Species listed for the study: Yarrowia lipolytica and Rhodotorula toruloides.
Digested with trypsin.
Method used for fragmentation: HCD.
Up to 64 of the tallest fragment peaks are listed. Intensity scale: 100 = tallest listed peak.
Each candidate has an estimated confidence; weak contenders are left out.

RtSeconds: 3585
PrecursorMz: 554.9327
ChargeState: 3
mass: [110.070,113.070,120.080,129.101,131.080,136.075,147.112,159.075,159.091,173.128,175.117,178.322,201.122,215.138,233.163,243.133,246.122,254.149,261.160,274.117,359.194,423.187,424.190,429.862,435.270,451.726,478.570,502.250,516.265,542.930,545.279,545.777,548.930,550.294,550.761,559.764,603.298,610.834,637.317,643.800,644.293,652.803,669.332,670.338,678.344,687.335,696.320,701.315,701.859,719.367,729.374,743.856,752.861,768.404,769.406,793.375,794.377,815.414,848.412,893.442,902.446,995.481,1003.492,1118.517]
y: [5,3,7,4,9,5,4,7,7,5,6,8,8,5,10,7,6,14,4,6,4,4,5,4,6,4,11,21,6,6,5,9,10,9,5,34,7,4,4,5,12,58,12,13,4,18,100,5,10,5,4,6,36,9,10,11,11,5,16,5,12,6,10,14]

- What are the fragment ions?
  175.117 y1 +R
435.270 y3 +FL
550.294 y4 +D
815.414 y6 +QH
902.446 y7 +S
451.726 y7++
1003.492 y8 +T
502.250 y8++
1118.517 y9 +D
559.764 y9++
652.803 y10++ +W
696.320 y11++ +S
752.861 y12++ +L
159.075 b2 +GT
359.194 b4 +LS
550.761 y9-H2O++
643.800 y10-H2O++
644.293 y10-NH3++
743.856 y12-H2O++
794.377 y13-H2O++
254.149 b3-H2O
131.080 a2
548.930 p-H2O+++
173.128 int. LS-CO
201.122 int. LS
215.138 int. TL
233.163 int. FL-CO
246.122 int. SW-CO
261.160 int. FL
274.117 int. SW
110.070 imm(H)
120.080 imm(F)
159.091 imm(W)

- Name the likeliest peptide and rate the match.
  GTLSWDTSQHDFLR
P(correct): 99%